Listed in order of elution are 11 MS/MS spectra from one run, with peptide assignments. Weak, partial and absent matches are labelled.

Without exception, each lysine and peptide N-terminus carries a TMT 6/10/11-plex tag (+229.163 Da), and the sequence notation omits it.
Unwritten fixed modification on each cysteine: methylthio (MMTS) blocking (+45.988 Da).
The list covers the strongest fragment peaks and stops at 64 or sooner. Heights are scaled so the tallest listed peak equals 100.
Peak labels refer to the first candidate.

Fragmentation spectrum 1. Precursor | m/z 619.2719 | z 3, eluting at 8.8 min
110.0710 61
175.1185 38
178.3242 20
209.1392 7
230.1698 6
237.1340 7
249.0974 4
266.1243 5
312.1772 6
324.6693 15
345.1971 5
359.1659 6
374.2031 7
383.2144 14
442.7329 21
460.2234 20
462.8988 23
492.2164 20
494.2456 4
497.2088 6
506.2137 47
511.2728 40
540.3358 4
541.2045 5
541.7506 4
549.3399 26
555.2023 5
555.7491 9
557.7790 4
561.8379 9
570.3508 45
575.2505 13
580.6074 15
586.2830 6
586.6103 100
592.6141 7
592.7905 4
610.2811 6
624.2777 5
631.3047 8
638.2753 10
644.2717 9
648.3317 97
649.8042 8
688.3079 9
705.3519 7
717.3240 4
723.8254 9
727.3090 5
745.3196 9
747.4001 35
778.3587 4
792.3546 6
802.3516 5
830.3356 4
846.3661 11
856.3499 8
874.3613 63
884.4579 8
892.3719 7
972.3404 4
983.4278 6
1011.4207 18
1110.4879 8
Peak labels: 110.0710 immonium H, 175.1185 y1, 209.1392 internal HV-CO, 230.1698 cleaved tag, 237.1340 internal HV, 266.1243 internal HQ, 312.1772 y2, 324.6693 y5^2+, 345.1971 b1, 374.2031 y6^2+, 383.2144 y3, 442.7329 y7^2+, 460.2234 b2, 494.2456 y4-NH3, 506.2137 b7-H3PO4^2+, 511.2728 y4, 555.2023 b7^2+, 555.7491 b8-H3PO4^2+, 557.7790 y9^2+, 575.2505 b3, 586.6103 parent-H3PO4^3+, 624.2777 b9-H3PO4^2+, 631.3047 y5-NH3, 644.2717 b4-H3PO4, 648.3317 y5, 649.8042 y11-H3PO4^2+, 688.3079 b10-H3PO4^2+, 723.8254 b11-H3PO4^2+, 745.3196 b5-H3PO4, 747.4001 y6, 792.3546 b12-H3PO4^2+, 874.3613 b6-H3PO4, 884.4579 y7, 972.3404 b6, 1011.4207 b7-H3PO4, 1110.4879 b8-H3PO4
Proposed peptide: DDDS(ph)TEHVHQAHR
ID confidence: fairly confident, 90%
Not ruled out: DDDST(ph)EHVHQAHR [doubtful, 5%]
Formula: C69[13C]4H112N24[15N]O30P; Taxon: Mus musculus; Precursor neutral mass: 1854.794 Da

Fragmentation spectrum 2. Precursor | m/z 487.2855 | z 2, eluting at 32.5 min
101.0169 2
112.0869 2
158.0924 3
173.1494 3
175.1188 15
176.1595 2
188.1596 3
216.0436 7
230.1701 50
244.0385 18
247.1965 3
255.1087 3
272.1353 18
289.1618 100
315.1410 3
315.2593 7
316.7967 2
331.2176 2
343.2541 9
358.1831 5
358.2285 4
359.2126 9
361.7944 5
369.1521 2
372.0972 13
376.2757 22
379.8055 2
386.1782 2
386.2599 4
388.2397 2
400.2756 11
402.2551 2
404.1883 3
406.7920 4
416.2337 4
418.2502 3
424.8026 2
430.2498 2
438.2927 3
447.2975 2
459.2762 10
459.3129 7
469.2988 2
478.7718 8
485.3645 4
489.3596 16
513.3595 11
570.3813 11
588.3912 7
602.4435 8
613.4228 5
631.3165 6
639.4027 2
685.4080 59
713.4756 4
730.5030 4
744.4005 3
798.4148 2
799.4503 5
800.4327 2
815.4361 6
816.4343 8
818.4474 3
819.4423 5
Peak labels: 112.0869 immonium R-NH3, 158.0924 y1-NH3, 175.1188 y1, 230.1701 cleaved tag, 272.1353 y2-NH3, 289.1618 y2, 315.2593 a1, 343.2541 b1, 386.1782 y3-H2O, 400.2756 b2, 404.1883 y3, 478.7718 parent-NH3^2+, 485.3645 a3, 513.3595 b3, 570.3813 b4, 631.3165 y6, 685.4080 b5, 799.4503 b6
Proposed peptide: LGLGN(deam)NR
ID confidence: confident, 99%
Formula: C38[13C]4H73N12[15N]O13; Taxon: Mus musculus; Precursor neutral mass: 972.556 Da

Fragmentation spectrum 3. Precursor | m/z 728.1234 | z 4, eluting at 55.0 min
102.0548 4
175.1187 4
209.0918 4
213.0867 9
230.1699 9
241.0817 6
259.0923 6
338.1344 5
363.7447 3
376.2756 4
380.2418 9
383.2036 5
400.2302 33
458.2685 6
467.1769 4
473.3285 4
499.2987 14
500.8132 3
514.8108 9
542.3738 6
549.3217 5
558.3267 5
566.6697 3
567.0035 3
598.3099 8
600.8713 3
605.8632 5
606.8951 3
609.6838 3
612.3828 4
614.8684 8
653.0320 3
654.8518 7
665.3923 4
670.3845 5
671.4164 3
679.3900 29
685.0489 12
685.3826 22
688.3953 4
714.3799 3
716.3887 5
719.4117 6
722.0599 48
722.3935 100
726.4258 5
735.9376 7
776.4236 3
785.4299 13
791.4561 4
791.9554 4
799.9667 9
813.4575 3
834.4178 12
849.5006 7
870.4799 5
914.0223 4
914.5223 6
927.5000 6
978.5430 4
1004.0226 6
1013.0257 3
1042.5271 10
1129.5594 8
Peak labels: 102.0548 immonium E, 175.1187 y1, 230.1699 cleaved tag, 380.2418 b3^2+, 383.2036 y3-NH3, 400.2302 y3, 458.2685 b5-H3PO4^2+, 499.2987 y4, 514.8108 b6-H3PO4^2+, 558.3267 b7-H3PO4^2+, 598.3099 b7-H2O^2+, 612.3828 y5, 614.8684 b8-H3PO4^2+, 654.8518 b8-H2O^2+, 679.3900 b9-H3PO4^2+, 726.4258 y6, 785.4299 b11-H3PO4^2+, 813.4575 y7, 834.4178 b11^2+, 870.4799 y8, 927.5000 y9, 1042.5271 y10, 1129.5594 y11
Proposed peptide: GKDS(ph)SISLEPDLSN(deam)GGSNIVPQR
ID confidence: fairly confident, 90%
Formula: C114[13C]8H204N31[15N]2O46P; Taxon: Mus musculus; Precursor neutral mass: 2908.464 Da

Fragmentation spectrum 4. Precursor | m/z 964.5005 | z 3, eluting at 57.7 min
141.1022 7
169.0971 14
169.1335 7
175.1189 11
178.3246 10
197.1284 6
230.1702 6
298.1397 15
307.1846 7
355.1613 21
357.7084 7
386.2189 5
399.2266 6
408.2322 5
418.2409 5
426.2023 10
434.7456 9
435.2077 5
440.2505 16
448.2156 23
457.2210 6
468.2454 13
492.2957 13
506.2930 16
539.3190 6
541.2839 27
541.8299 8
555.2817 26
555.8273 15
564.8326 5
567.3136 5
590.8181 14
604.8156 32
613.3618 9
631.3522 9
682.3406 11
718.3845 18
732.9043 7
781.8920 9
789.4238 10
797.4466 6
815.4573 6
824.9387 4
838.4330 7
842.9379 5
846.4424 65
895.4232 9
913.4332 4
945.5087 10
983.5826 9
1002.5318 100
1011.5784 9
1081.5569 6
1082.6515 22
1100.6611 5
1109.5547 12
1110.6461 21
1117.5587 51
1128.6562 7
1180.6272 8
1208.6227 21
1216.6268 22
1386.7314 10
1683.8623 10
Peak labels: 141.1022 internal PA-CO, 169.0971 internal PA, 169.1335 internal PV-CO, 175.1189 y1, 197.1284 internal PV, 230.1702 cleaved tag, 298.1397 internal PAE, 307.1846 b4-H3PO4^2+, 355.1613 internal PAEG, 357.7084 b5-H3PO4^2+, 399.2266 internal TTPV, 408.2322 b6-H3PO4^2+, 418.2409 y4, 448.2156 b6-H2O^2+, 457.2210 b6^2+, 468.2454 internal PAEGL, 506.2930 b8-H3PO4^2+, 555.2817 b8^2+, 555.8273 b9-H3PO4^2+, 567.3136 internal PAEGLV, 604.8156 b9^2+, 613.3618 b4-H3PO4, 631.3522 y7, 718.3845 y8, 732.9043 b13-H3PO4^2+, 781.8920 b13^2+, 789.4238 y9, 815.4573 b6-H3PO4, 838.4330 b14^2+, 846.4424 y10, 895.4232 b6-H2O, 913.4332 b6, 945.5087 y11, 1002.5318 y12, 1011.5784 b8-H3PO4, 1081.5569 a8, 1109.5547 b8, 1110.6461 b9-H3PO4, 1117.5587 y13, 1180.6272 a9, 1208.6227 b9, 1216.6268 y14, 1386.7314 y16, 1683.8623 y19
Proposed peptide: ARS(ph)STTPVVPAEGLVN(deam)GVGASGGVSGVR
ID confidence: fairly confident, 90%
Formula: C116[13C]4H205N35[15N]O44P; Precursor neutral mass: 2890.480 Da

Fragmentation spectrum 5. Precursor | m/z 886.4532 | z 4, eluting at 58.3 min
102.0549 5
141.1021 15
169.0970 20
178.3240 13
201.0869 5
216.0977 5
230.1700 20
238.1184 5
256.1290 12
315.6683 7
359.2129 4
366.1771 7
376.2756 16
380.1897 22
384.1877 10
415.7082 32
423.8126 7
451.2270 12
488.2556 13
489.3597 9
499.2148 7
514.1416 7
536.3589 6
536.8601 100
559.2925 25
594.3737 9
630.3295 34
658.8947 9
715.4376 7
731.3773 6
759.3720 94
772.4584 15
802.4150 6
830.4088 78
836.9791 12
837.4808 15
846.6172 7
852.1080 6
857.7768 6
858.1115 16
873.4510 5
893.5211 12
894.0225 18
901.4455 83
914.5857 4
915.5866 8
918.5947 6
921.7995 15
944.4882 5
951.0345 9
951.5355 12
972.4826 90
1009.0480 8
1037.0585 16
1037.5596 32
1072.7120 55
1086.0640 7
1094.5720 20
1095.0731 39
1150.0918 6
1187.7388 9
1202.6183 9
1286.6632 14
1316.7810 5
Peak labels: 102.0549 immonium E, 141.1021 internal AP-CO, 169.0970 internal AP, 201.0869 internal EA, 216.0977 internal SQ, 230.1700 cleaved tag, 238.1184 internal PAS-H2O, 256.1290 internal PAS, 359.2129 b1, 376.2756 y1, 384.1877 internal PASQ, 423.8126 y3^2+, 488.2556 b2, 489.3597 y2, 499.2148 internal PASQN(deam), 536.8601 y5^2+, 559.2925 b3, 594.3737 y6^2+, 630.3295 b4, 658.8947 y7^2+, 715.4376 y8^2+, 731.3773 a5, 759.3720 b5, 772.4584 y9^2+, 802.4150 a6, 830.4088 b6, 836.9791 y10^2+, 837.4808 y10^2+ iso1, 846.6172 y3, 857.7768 y19^3+, 858.1115 y19^3+ iso1, 873.4510 a7, 893.5211 y11^2+, 894.0225 y11^2+ iso1, 901.4455 b7, 944.4882 a8, 951.0345 y12^2+, 951.5355 y12^2+ iso1, 972.4826 b8, 1037.0585 y14^2+, 1037.5596 y14^2+ iso1, 1072.7120 y5, 1086.0640 y15-NH3^2+, 1094.5720 y15^2+, 1095.0731 y15^2+ iso1, 1150.0918 y16-NH3^2+, 1187.7388 y6, 1316.7810 y7
Proposed peptide: EEAAEAAAPASQN(deam)GDDLENLEDPEKLK
ID confidence: fairly confident, 90%
Formula: C142[13C]12H247N34[15N]3O57; Taxon: Mus musculus; Precursor neutral mass: 3541.784 Da

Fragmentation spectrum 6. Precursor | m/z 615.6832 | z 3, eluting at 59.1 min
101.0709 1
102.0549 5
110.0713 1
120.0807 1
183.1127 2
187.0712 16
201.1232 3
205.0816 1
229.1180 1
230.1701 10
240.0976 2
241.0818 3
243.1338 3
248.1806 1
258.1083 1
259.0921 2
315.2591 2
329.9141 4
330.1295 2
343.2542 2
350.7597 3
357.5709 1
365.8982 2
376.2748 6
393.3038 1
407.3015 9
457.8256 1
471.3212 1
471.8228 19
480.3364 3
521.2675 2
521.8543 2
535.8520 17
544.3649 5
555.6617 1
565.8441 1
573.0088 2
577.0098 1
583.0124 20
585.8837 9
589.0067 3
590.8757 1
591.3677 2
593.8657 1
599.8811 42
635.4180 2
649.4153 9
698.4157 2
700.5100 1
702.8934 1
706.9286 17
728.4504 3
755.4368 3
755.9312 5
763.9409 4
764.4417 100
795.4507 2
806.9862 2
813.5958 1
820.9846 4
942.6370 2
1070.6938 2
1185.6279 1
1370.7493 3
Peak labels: 101.0709 immonium Q, 102.0549 immonium E, 187.0712 y2-H2O, 201.1232 internal DL-CO, 205.0816 y2, 229.1180 internal DL, 230.1701 cleaved tag, 240.0976 internal EQ-H2O, 243.1338 internal LE, 258.1083 internal EQ, 315.2591 a1, 330.1295 internal VDD, 343.2542 b1, 350.7597 b2^2+, 407.3015 b3^2+, 471.8228 b4^2+, 535.8520 b5^2+, 590.8757 b6-H2O^2+, 591.3677 b6-NH3^2+, 599.8811 b6^2+, 649.4153 b7^2+, 698.4157 b8-NH3^2+, 700.5100 b2, 706.9286 b8^2+, 728.4504 internal KLEQ, 755.4368 b9-H2O^2+, 755.9312 b9-NH3^2+, 764.4417 b9^2+, 813.5958 b3, 820.9846 b10^2+, 942.6370 b4, 1070.6938 b5
Proposed peptide: IKLEQQVDDLEG
ID confidence: confident, 99%
Formula: C75[13C]8H139N17[15N]2O27; Precursor neutral mass: 1844.028 Da

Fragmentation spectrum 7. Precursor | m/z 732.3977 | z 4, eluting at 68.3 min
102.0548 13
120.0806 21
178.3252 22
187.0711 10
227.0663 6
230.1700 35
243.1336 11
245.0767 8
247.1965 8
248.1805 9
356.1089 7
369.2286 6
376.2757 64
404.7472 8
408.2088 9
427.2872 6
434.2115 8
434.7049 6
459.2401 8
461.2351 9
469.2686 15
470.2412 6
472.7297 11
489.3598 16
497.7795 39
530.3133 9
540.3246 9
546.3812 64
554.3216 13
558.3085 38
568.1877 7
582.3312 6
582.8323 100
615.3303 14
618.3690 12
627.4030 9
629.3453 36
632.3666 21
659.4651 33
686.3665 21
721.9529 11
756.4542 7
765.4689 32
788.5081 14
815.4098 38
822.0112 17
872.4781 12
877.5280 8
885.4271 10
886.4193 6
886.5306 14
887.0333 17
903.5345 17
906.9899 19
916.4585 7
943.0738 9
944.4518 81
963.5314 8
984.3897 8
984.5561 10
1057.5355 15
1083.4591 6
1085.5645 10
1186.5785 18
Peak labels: 102.0548 immonium E, 187.0711 internal GE, 227.0663 internal N(deam)E-H2O, 230.1700 cleaved tag, 243.1336 internal EL, 245.0767 internal N(deam)E, 376.2757 y1, 459.2401 b2, 489.3598 y2, 530.3133 a3, 546.3812 y3, 558.3085 b3, 629.3453 b4, 659.4651 y4, 686.3665 b5, 721.9529 y9-H3PO4^2+, 765.4689 y10-H3PO4^2+, 788.5081 y5, 815.4098 b6, 822.0112 y11-H3PO4^2+, 872.4781 b12^2+, 886.5306 y12-H3PO4^2+, 887.0333 y12-H3PO4^2+ iso1, 903.5345 y6, 906.9899 b13-H3PO4^2+, 916.4585 a7, 943.0738 y13-H3PO4^2+, 944.4518 b7, 963.5314 b14-H3PO4^2+, 1057.5355 b8, 1085.5645 b16-H3PO4^2+, 1186.5785 b9
Proposed peptide: DNVAGEELELSKS(ph)LN(deam)ELGIK
ID confidence: fairly confident, 90%
Formula: C116[13C]12H216N26[15N]3O45P; Taxon: Mus musculus; Precursor neutral mass: 2925.562 Da

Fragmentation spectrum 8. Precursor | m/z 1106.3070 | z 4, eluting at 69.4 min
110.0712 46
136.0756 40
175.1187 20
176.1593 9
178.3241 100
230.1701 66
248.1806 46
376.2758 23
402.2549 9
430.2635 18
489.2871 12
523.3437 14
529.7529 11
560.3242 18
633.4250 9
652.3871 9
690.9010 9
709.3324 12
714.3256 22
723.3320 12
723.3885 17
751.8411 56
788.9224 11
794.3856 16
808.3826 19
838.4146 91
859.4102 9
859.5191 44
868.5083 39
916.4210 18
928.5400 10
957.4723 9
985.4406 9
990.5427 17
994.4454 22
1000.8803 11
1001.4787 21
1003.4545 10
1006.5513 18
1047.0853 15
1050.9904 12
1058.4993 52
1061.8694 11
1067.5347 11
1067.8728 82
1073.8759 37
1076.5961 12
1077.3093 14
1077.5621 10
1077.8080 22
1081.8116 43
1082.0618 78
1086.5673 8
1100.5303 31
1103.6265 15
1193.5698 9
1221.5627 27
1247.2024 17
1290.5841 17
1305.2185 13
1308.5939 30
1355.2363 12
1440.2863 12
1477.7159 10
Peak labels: 110.0712 immonium H, 136.0756 immonium Y, 175.1187 y1, 230.1701 cleaved tag, 402.2549 b2, 430.2635 y5^2+, 489.2871 b3, 560.3242 b4, 633.4250 y3, 714.3256 b11-H2O^2+, 723.3320 b11^2+, 723.3885 b5, 751.8411 b12^2+, 808.3826 b13^2+, 838.4146 b6, 859.5191 y5, 916.4210 b15^2+, 928.5400 y6-H2O, 994.4454 b17-H2O^2+, 1001.4787 b7, 1003.4545 b17^2+, 1050.9904 b18-H2O^2+, 1058.4993 b8, 1081.8116 parent-H3PO4^4+, 1082.0618 parent-H3PO4^4+ iso1, 1193.5698 a9, 1221.5627 b9, 1290.5841 b10-H2O, 1308.5939 b10
Proposed peptide: TASAYDYGYSHGLTDSSLLLEDY(ph)SSKLSPQ(deam)TKR
ID confidence: leaning, 80%
Precursor neutral mass: 4421.199 Da

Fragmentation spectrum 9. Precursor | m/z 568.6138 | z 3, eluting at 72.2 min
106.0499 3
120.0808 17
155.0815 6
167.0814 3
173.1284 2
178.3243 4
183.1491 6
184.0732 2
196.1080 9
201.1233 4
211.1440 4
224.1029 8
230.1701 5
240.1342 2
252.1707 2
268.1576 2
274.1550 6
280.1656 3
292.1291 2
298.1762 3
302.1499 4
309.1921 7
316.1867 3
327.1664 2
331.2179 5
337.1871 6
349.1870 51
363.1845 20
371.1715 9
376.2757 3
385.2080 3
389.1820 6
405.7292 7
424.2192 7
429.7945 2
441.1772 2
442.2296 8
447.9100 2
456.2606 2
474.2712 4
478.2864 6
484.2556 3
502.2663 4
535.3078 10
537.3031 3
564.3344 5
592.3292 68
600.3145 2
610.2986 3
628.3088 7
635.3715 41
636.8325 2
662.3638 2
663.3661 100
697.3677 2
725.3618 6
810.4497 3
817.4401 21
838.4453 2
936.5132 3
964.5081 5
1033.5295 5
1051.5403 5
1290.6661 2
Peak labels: 106.0499 y1, 120.0808 immonium F, 155.0815 internal PG, 183.1491 internal PL-CO, 201.1233 y2-H2O, 211.1440 internal PL, 230.1701 cleaved tag, 292.1291 internal GFS, 298.1762 y3-H2O, 302.1499 internal PGF, 316.1867 y3, 331.2179 b1, 385.2080 y4-H3PO4, 389.1820 internal PGFS, 442.2296 y5-H3PO4, 478.2864 b2, 502.2663 internal PGFSL, 535.3078 b3, 564.3344 a4, 592.3292 b4, 635.3715 a5, 663.3661 b5, 817.4401 b7, 936.5132 a8, 964.5081 b8, 1033.5295 b9-H2O, 1051.5403 b9, 1290.6661 b12-H3PO4
Proposed peptide: TFGGAPGFSLGS(ph)PLS
ID confidence: confident, 98%
Formula: C72[13C]4H116N16[15N]O25P; Taxon: Mus musculus; Precursor neutral mass: 1702.820 Da

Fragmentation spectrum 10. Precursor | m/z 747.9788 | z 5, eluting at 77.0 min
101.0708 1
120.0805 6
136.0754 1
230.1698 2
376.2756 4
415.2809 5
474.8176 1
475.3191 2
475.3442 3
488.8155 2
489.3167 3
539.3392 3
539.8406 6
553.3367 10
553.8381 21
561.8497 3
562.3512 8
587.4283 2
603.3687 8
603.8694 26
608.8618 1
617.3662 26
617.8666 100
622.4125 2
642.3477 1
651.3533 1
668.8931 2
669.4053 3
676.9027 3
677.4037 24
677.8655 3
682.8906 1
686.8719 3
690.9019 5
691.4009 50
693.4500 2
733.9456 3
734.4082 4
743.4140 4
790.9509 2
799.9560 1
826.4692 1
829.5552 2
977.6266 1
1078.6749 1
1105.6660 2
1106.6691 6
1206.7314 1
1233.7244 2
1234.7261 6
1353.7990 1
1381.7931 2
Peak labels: 101.0708 immonium Q, 120.0805 immonium F, 136.0754 immonium Y, 230.1698 cleaved tag, 376.2756 y1, 415.2809 b3^2+, 553.3367 b5^2+, 553.8381 b5^2+ iso1, 617.3662 b6^2+, 617.8666 b6^2+ iso1, 690.9019 b7^2+, 691.4009 b7^2+ iso1, 829.5552 b3, 1105.6660 b5, 1106.6691 b5 iso1, 1233.7244 b6, 1234.7261 b6 iso1
Proposed peptide: IKEEFQFLQAQY(ph)HS(ph)LKLECEK via the M+2 peak
ID confidence: doubtful, 25%
Not ruled out: IKEEFQFLQAQ(deam)Y(ph)HS(ph)LKLECEK via the M+1 peak [doubtful, 10%]; IKEEFQFLQ(deam)AQY(ph)HS(ph)LKLECEK via the M+1 peak [doubtful, 10%]
Precursor neutral mass: 3734.858 Da (M+2 peak)

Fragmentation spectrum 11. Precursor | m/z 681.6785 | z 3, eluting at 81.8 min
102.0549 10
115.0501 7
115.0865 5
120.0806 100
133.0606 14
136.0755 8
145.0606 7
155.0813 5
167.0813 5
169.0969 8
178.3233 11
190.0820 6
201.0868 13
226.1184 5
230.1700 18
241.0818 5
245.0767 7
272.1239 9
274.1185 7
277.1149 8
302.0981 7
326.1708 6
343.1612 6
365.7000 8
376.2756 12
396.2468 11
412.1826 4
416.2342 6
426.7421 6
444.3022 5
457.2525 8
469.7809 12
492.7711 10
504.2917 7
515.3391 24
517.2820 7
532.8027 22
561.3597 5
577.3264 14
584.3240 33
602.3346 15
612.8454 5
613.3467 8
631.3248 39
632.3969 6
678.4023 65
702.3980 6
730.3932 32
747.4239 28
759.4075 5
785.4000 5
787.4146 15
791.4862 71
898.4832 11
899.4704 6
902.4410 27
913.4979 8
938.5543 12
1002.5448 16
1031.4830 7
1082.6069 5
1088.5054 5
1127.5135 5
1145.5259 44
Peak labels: 102.0549 immonium E, 115.0501 y2-H2O, 120.0806 immonium F, 133.0606 y2, 136.0755 immonium Y, 190.0820 y3, 230.1700 cleaved tag, 272.1239 internal AAE, 277.1149 y4, 343.1612 internal AAAE, 444.3022 b2, 515.3391 b3, 678.4023 b4, 791.4862 b5, 938.5543 b6, 1082.6069 b8
Proposed peptide: TLAYLFSGAAAAAEAESGGG
ID confidence: fairly confident, 90%
Formula: C87[13C]4H140N21[15N]O31; Taxon: Mus musculus; Precursor neutral mass: 2042.014 Da

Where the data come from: Organism of origin: Mus musculus. Sample conditions: strain: C57BL/6J; material: quadriceps muscle; extract: TiO2 phosphopeptide enrichment (acetyl-lysine flow-through); sex: male; mixed groups: young, aged, aged + Corylin, pooled reference. Protein digestion was performed with trypsin. Analysis was carried out on Orbitrap Fusion Lumos.